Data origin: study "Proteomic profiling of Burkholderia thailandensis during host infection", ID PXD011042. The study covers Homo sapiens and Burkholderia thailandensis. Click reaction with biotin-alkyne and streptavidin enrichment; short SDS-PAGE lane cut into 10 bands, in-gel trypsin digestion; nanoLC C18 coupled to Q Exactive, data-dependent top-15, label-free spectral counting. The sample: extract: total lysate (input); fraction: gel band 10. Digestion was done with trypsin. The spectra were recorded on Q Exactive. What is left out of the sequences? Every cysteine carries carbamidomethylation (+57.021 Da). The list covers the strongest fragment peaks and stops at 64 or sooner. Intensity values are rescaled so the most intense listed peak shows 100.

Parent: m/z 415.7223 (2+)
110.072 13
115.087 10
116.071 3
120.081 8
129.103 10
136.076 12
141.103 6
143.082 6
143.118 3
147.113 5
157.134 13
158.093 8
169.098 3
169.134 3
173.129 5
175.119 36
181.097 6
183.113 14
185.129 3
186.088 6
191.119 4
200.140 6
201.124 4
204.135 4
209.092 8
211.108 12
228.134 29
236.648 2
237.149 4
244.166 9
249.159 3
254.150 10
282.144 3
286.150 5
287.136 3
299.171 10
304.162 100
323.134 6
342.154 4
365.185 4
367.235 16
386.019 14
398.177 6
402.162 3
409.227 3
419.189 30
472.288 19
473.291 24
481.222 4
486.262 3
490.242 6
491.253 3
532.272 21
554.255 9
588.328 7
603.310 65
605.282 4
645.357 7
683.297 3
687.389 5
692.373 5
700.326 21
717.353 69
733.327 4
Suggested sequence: INALDER, 0.99
Modified residues: none
Precursor mass error: +0.8 ppm
Intensity explained: 59%
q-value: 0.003
Species: Burkholderia thailandensis
Assigned peaks: 157.13 internal AL-CO | 158.09 y1-NH3 | 175.12 y1 | 185.13 internal AL | 186.09 internal NA | 200.14 a2 | 211.11 b2-NH3 | 228.13 b2 | 282.14 b3-NH3 | 286.15 y2-H2O | 287.14 y2-NH3 | 299.17 b3 | 304.16 y2 | 402.16 y3-NH3 | 419.19 y3 | 532.27 y4 | 603.31 y5 | 700.33 y6-NH3 | 717.35 y6